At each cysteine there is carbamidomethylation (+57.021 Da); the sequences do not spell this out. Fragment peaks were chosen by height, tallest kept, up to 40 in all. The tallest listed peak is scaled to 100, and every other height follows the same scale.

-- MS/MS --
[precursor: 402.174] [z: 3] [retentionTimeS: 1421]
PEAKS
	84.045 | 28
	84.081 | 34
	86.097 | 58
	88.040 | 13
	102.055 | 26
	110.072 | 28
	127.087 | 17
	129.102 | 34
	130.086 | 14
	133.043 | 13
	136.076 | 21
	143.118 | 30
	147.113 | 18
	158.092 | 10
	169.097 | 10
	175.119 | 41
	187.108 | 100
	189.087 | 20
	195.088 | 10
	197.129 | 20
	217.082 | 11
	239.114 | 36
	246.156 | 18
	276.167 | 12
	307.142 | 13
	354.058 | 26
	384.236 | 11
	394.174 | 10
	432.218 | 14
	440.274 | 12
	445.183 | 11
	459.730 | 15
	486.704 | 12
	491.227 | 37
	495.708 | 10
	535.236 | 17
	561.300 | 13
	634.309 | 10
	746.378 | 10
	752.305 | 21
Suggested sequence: DVTHTCPSCK
How sure: 0.99
Lower-ranked matches: -
Mods: only the fixed ones
Monoisotopic mass: 1203.5012 Da
Matched intensity: 43%
Bonds covered: 7 of 9
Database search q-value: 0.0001
Order taken from the database: D1-V2, T5-C6
Peak annotations: 84.081: immonium K-NH3 | 88.040: a1+ | 110.072: immonium H | 129.102: y1-H2O+ | 130.086: y1-NH3+ | 133.043: immonium C(cam) | 147.113: y1+ | 187.108: a2+ | 307.142: y2+ | 394.174: y3+ | 445.183: y7++ | 486.704: y8-H2O++ | 491.227: y4+ | 495.708: y8++ | 752.305: y6+

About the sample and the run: Origin (species): Mus musculus. Conditions of this sample: genotype: wild type. Protein digestion was performed with trypsin. Mass spectrometer Q Exactive Plus, fragmentation HCD.